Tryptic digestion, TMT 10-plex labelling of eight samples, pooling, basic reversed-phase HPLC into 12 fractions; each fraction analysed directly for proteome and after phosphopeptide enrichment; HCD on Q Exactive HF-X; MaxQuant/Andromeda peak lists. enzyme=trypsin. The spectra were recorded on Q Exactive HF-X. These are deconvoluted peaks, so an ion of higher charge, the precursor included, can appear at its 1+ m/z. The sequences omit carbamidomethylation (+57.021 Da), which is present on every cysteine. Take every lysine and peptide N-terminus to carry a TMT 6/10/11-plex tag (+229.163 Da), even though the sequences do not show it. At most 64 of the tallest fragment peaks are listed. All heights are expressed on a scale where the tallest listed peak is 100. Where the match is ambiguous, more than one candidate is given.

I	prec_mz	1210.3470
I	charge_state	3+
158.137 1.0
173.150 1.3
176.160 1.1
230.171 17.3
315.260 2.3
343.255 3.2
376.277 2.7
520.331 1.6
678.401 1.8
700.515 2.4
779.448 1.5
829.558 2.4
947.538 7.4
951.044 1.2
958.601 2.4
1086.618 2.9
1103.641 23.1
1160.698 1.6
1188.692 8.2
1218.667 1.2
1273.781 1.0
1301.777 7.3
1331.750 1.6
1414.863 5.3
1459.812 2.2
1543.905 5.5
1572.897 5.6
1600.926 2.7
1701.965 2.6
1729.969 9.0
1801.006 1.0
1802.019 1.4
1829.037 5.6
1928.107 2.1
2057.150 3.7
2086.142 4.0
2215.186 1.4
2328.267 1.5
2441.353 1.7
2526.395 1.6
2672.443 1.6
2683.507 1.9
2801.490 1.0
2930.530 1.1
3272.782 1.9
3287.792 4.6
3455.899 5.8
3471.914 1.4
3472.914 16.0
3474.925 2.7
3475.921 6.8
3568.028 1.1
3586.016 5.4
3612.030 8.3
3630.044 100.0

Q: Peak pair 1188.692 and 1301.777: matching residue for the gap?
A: The difference is 113.085, which corresponds to leucine or isoleucine (L/I), residue mass 113.084.

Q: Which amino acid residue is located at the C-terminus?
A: The residue is lysine (K).

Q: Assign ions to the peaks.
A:
376.277	y(1)
520.331	y(3)
678.401	y(5)
779.448	y(6)
947.538	y(8)
1103.641	y(9)
1218.667	y(10)
1331.750	y(11)
1459.812	y(12)
1572.897	y(13)
1801.006	y(15)
2086.142	y(18)
2215.186	y(19)
2328.267	y(20)
2441.353	y(21)
343.255	b(1)
700.515	b(2)
829.558	b(3)
958.601	b(4)
1188.692	b(6)
1301.777	b(7)
1414.863	b(8)
1543.905	b(9)
1600.926	b(10)
1729.969	b(11)
1829.037	b(12)
1928.107	b(13)
2057.150	b(14)
2526.395	b(18)
1086.618	y(9)-17
315.260	a(1)
1160.698	a(6)
1273.781	a(7)
1701.965	a(11)
230.171	tag ion
1802.019	y(15) 13C

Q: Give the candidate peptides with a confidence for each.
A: IKEETEIIEGEVVEIQIDRPATGTGSK
How sure: 99%

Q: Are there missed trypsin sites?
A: Yes, 1: after K2.

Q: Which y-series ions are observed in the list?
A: y1, y3, y5, y6, y8, y9, y10, y11, y12, y13, y15, y18, y19, y20 and y21.